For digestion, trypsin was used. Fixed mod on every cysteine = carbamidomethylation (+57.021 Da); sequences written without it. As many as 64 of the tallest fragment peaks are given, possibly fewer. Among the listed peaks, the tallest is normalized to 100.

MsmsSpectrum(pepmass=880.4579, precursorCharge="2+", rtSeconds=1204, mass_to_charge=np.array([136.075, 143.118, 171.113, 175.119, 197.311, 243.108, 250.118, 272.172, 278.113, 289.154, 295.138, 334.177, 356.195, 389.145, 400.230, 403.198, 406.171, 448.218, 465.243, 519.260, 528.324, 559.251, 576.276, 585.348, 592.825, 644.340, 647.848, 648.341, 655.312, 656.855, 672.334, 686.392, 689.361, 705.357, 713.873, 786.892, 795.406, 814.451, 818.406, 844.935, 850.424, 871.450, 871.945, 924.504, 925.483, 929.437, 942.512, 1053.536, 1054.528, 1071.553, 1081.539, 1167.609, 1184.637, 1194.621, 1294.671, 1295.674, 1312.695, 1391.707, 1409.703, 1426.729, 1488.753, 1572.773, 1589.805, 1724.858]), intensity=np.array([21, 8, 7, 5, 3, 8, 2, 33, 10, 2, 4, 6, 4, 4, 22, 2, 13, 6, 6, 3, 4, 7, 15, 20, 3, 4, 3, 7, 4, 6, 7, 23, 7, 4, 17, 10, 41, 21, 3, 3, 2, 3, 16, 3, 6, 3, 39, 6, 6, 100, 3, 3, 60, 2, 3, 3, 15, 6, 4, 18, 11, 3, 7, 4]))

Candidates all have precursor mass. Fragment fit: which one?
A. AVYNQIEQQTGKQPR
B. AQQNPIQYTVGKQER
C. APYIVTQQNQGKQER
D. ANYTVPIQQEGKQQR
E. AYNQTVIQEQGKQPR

A, AVYNQIEQQTGKQPR. b and y ions matched to peaks: 25 for A, 2 for B, 2 for C, 2 for D and 7 for E.

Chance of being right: 99%
Fragment assignments:
  175.119 y1
  272.172 y2
  400.230 y3
  528.324 y4
  585.348 y5
  686.392 y6
  814.451 y7
  942.512 y8
  1071.553 y9
  1184.637 y10
  592.825 y10++
  1312.695 y11
  656.855 y11++
  1426.729 y12
  713.873 y12++
  1589.805 y13
  795.406 y13++
  844.935 y14++
  171.113 b2
  334.177 b3
  448.218 b4
  576.276 b5
  689.361 b6
  818.406 b7
  1488.753 b13
  924.504 y8-H2O
  925.483 y8-NH3
  1053.536 y9-H2O
  1054.528 y9-NH3
  1167.609 y10-NH3
  1295.674 y11-NH3
  647.848 y11-H2O++
  648.341 y11-NH3++
  1409.703 y12-NH3
  705.357 y12-NH3++
  1572.773 y13-NH3
  786.892 y13-NH3++
  559.251 b5-NH3
  672.334 b6-NH3
  929.437 b8-NH3
  143.118 a2
  871.450 p-H2O++
  871.945 p-NH3++
  243.108 int. NQ
  250.118 int. YN-CO
  278.113 int. YN
  356.195 int. NQI
  406.171 int. YNQ
  136.075 immonium Y